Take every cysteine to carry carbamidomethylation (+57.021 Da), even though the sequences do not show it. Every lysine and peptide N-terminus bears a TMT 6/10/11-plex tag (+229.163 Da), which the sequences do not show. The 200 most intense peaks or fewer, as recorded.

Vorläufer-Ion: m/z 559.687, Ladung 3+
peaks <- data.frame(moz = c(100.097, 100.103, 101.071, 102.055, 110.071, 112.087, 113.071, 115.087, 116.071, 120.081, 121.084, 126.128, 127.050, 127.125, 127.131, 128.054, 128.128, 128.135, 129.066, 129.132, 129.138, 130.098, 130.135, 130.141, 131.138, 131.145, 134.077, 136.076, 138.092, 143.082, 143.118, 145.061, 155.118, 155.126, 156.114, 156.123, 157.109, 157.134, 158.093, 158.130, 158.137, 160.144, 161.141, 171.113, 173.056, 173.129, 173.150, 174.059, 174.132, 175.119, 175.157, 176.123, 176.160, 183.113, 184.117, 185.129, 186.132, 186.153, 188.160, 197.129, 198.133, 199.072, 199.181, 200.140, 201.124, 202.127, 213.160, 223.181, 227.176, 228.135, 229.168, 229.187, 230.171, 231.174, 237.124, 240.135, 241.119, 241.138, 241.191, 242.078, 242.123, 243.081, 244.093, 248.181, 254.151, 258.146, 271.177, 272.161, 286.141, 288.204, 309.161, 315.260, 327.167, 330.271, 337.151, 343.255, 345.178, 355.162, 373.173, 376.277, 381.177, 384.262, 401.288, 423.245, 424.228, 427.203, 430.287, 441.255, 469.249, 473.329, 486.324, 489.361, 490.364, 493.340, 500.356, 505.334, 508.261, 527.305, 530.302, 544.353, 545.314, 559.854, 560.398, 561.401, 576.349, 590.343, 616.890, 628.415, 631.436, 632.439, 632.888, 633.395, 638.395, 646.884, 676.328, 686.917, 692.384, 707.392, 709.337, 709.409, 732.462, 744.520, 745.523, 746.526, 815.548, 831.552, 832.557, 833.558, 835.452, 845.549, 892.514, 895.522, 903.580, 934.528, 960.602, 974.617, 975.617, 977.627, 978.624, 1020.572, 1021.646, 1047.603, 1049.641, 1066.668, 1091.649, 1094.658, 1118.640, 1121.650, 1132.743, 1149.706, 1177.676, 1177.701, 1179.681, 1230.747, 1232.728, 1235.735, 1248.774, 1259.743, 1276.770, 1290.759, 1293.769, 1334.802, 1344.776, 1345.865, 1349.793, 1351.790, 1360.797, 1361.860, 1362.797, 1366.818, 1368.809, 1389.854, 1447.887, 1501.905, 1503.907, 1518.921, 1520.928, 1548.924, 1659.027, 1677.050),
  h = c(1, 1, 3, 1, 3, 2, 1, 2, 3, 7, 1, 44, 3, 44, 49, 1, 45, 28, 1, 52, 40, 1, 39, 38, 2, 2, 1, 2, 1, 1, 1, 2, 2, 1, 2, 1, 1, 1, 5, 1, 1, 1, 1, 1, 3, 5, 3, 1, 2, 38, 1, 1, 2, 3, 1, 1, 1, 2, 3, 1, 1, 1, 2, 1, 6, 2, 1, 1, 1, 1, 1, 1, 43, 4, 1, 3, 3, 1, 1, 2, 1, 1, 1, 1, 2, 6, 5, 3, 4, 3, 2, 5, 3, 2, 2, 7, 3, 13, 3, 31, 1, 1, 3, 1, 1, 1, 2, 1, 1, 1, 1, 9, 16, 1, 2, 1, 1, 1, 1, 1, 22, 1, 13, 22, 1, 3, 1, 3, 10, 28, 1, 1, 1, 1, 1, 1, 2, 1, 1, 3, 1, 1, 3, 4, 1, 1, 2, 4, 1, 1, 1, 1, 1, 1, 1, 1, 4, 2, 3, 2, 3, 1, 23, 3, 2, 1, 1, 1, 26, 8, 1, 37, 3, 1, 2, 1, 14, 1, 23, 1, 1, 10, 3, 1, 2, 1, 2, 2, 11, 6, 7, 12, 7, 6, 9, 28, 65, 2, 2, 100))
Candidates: {"LSDFKQVLLR": "firm"}
Mods: only the fixed ones
Formula: C72[13C]8H135N17[15N]2O19
Explained intensity: 62%
Cleavages seen: 9 of 9
From protein: Cleavage and polyadenylation specificity factor subunit 2 (CPSF2, Q9P2I0)
Location: 721-730
Species: Homo sapiens
Neutral mass: 1676.039 Da
Stretches of unproven order: none
Fragment ions: 101.071: immonium Q, 112.087: immonium R-NH3, 120.081: immonium F, 121.084: immonium F 13C, 126.128: reporter ion, 127.125: reporter ion, 127.131: reporter ion, 128.128: reporter ion, 128.135: reporter ion, 129.132: reporter ion, 129.138: reporter ion, 130.135: reporter ion, 130.141: reporter ion, 131.138: reporter ion, 131.145: reporter ion, 157.109: y1-H2O, 158.093: y1-NH3, 175.119: y1, 176.123: y1 13C, 230.171: whole tag, 231.174: whole tag 13C, 271.177: y2-NH3, 288.204: y2, 315.260: a1, 343.255: b1, 384.262: y3-NH3, 401.288: y3, 430.287: b2, 493.340: y6++, 500.356: y4, 527.305: b3-H2O, 545.314: b3, 628.415: y5, 633.395: FKQ internal, 686.917: b8-NH3++, 692.384: b4, 707.392: SDFK internal, 732.462: FKQV internal, 1021.646: a5, 1049.641: b5, 1132.743: y7, 1149.706: a6, 1177.701: b6, 1230.747: y8-NH3, 1248.774: a7, 1259.743: b7-NH3, 1276.770: b7, 1334.802: y9, 1361.860: a8, 1389.854: b8, 1677.050: precursor

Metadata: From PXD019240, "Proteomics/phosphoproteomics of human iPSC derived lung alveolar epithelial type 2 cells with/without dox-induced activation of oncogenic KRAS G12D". Sample species: Homo sapiens. Recorded for this sample: strain: iPSC line with NKX2-1 GFP and SFTPC tdTomato reporters; material: iPSC-derived alveolar epithelial type 2 cells; genotype: doxycycline-inducible KRAS G12D in AAVS1; extract: whole proteome; tmt mix: doxycycline vs vehicle. Digest: trypsin. Acquisition instrument: Q Exactive HF-X. Note that fragments of known charge are reported as if singly charged.